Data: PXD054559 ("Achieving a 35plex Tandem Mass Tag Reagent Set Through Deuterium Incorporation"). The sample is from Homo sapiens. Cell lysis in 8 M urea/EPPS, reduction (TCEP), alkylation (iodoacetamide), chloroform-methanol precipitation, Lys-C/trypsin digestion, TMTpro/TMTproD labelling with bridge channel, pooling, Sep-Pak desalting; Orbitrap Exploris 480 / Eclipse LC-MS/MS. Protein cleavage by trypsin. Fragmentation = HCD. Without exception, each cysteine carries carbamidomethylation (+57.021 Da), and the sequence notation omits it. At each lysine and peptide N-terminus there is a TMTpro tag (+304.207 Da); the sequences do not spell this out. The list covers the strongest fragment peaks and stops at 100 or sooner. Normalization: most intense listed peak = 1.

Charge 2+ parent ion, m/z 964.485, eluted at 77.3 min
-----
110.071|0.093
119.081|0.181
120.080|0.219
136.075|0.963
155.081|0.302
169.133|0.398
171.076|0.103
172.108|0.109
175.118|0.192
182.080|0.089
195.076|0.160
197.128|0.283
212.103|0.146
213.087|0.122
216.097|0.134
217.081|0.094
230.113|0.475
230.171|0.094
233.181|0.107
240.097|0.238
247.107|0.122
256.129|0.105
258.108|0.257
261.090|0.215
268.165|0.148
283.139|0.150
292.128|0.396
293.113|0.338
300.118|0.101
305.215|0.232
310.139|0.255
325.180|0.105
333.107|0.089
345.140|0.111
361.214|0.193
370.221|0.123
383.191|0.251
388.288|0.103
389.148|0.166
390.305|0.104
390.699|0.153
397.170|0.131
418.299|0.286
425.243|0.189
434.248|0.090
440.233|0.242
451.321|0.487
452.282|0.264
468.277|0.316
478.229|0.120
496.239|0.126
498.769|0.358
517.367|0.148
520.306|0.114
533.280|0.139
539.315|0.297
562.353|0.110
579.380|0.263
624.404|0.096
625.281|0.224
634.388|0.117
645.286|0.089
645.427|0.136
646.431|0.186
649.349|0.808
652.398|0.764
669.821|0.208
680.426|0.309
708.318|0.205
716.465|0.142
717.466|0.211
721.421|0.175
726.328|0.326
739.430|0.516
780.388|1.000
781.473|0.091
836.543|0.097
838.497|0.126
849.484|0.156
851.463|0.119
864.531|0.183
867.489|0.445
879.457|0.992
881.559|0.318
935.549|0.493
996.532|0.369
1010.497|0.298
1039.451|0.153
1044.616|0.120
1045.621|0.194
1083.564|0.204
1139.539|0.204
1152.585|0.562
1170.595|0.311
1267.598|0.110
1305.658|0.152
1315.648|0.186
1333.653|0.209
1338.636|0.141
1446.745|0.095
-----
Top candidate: FSLSQESSYIATQY
P(correct): 99%
Next best: none close
Elemental formula: C81[13C]7H131N17[15N]2O29 | Calculated monoisotopic mass: 1926.9536 Da | Intensity explained: 32% | Bond coverage: 12 of 13 | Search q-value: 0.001 | Source protein: Delta(14)-sterol reductase LBR (LBR, Q14739) | Protein's organism: Homo sapiens
Labelled peaks: F immonium 120.080; Y immonium 136.075; y1 182.080; y2-H2O 292.128; y2-NH3 293.113; whole tag 305.215; y2 310.139; internal-SQE 345.140; b1 452.282; b2 539.315; a3 624.404; b3-H2O 634.388; b3 652.398; b4-H2O 721.421; b4 739.430; b5-H2O 849.484; b5 867.489; b6 996.532; b7 1083.564; b8-H2O 1152.585; b8 1170.595; a9 1305.658; b9-H2O 1315.648; b9 1333.653; b10 1446.745